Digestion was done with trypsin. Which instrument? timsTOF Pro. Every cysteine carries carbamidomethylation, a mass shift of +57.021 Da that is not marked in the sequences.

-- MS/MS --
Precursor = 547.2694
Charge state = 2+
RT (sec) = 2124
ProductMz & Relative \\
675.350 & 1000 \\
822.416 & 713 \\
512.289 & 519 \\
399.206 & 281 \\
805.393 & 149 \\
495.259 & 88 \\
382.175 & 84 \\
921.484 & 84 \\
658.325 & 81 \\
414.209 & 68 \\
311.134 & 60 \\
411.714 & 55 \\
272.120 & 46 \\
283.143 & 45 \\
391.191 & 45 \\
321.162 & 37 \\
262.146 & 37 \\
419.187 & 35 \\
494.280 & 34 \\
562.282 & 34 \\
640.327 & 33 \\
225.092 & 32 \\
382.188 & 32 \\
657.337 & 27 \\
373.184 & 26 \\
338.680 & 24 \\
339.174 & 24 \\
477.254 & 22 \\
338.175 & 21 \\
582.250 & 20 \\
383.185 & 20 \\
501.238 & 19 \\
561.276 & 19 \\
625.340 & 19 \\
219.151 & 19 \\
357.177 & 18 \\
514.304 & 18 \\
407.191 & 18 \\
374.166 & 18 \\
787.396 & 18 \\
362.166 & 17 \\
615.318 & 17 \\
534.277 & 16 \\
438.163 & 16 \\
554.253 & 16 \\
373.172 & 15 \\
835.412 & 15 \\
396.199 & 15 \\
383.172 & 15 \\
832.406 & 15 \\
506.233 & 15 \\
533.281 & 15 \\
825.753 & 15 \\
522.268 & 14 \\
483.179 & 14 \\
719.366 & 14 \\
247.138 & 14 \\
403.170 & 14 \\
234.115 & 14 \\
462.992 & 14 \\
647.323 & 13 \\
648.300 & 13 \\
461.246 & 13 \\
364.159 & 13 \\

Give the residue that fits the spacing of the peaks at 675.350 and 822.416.
Observed 147.066, residue mass 147.068, matched to phenylalanine (F).

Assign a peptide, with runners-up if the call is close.
GDVFYLHSR (prob. 0.99)

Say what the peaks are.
[(262.146, "y2"), (399.206, "y3"), (512.289, "y4"), (675.350, "y5"), (338.175, "y5 2+"), (822.416, "y6"), (411.714, "y6 2+"), (921.484, "y7"), (461.246, "y7 2+"), (272.120, "b3"), (419.187, "b4"), (582.250, "b5"), (382.175, "y3-NH3"), (494.280, "y4-H2O"), (495.259, "y4-NH3"), (657.337, "y5-H2O"), (658.325, "y5-NH3"), (805.393, "y6-NH3"), (391.191, "a4"), (554.253, "a5"), (283.143, "internal FY-CO"), (311.134, "internal FY"), (362.166, "internal DVF"), (414.209, "internal YLH"), (501.238, "internal YLHS"), (561.276, "internal FYLH")]